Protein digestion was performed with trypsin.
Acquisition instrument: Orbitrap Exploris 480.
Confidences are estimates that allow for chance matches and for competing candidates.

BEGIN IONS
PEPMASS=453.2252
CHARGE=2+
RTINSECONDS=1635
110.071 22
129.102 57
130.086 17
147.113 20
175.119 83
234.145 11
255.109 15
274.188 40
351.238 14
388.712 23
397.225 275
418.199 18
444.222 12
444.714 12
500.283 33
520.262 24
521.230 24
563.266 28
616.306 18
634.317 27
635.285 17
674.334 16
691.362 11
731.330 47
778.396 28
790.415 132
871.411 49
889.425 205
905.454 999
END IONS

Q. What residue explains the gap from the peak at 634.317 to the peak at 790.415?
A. Observed 156.098, residue mass 156.101, matched to arginine (R).

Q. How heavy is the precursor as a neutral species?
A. Using (m/z − 1.00728) × 2, the mass is 904.436 Da.

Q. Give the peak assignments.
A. {"175.12": "y1", "521.23": "y5", "634.32": "y6", "790.42": "y7", "616.31": "b6", "731.33": "b7", "255.11": "b2-NH3", "444.22": "prec-H2O²⁺", "444.71": "prec-NH3²⁺"}

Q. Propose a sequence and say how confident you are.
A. DRLSGSDR, probability 0.99

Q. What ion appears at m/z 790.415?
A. m/z 790.415 is identified as y7, representing the last 7 residues (RLSGSDR), charge 1+.

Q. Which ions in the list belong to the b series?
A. b6 and b7.

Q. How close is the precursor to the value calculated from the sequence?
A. By calculation the m/z is 453.2254, which means an error of -0.5 ppm.

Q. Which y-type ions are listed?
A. y1, y5, y6 and y7.